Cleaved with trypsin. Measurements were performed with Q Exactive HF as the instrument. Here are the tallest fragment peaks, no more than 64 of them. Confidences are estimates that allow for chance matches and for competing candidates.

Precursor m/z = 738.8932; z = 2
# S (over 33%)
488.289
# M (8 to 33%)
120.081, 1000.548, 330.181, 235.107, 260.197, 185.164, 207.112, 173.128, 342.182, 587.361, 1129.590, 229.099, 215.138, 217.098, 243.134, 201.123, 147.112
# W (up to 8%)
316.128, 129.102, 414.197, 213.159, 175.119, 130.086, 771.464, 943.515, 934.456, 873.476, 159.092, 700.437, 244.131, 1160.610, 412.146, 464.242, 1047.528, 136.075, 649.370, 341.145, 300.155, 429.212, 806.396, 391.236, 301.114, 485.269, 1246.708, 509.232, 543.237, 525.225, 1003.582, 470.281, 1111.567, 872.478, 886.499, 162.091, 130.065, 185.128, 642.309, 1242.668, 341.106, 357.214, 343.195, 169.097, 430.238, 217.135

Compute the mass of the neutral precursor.
By the relation M = (m/z − 1.00728) × 2, M is 1475.772 Da.

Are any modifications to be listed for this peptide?
None to report.

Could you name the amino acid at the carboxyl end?
K = lysine.

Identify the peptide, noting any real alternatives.
FSLEGGDALVPMLK
Match confidence: 99%

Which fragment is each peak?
[(488.289, "y(4)"), (120.081, "immonium F"), (1000.548, "y(10)"), (330.181, "b(3)-H2O"), (235.107, "b(2)"), (260.197, "y(2)"), (185.164, "int(LV-CO)"), (207.112, "a(2)"), (173.128, "int(SL-CO)"), (342.182, "int(PML)"), (587.361, "y(5)"), (1129.590, "y(11)"), (229.099, "int(PM)"), (215.138, "int(LE-CO)"), (217.098, "b(2)-H2O"), (243.134, "int(LE)"), (201.123, "int(SL)"), (147.112, "y(1)"), (129.102, "y(1)-H2O"), (213.159, "int(LV)"), (130.086, "y(1)-NH3"), (943.515, "y(9)"), (700.437, "y(6)"), (300.155, "int(LEG)"), (391.236, "y(3)"), (301.114, "int(GGDA)"), (470.281, "y(4)-H2O"), (1111.567, "y(11)-H2O"), (886.499, "y(8)"), (185.128, "int(AL)"), (1242.668, "y(12)")]

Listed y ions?
y1, y2, y3, y4, y5, y6, y8, y9, y10, y11 and y12.

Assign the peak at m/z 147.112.
m/z 147.112 is y(1): the last residue (K), charge 1+.

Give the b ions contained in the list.
b2.

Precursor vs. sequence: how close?
We calculate m/z 738.8920, so the error is +1.7 ppm.